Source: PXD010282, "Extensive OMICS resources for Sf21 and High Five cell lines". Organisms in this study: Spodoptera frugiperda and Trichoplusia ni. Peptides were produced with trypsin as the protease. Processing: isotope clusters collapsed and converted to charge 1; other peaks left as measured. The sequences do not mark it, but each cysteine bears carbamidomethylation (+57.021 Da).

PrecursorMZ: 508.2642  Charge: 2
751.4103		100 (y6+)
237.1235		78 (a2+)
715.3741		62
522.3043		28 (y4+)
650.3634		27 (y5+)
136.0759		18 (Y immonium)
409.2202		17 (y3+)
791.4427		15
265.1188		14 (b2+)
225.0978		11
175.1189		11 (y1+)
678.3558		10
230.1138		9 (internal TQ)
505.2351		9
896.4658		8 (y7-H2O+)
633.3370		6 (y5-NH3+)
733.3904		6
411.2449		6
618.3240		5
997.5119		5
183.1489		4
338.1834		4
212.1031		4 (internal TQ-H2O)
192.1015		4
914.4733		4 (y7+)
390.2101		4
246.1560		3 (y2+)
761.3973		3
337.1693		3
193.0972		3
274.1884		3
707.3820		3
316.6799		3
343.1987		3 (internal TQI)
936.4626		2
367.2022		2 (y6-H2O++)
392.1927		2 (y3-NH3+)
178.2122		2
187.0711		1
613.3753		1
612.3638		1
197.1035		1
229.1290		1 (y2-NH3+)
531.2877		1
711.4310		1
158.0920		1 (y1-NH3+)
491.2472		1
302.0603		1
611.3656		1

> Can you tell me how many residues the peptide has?
A total of 8 residues.

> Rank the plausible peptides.
TYTQIYAR
Confidence: confident, 99%

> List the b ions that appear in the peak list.
b2.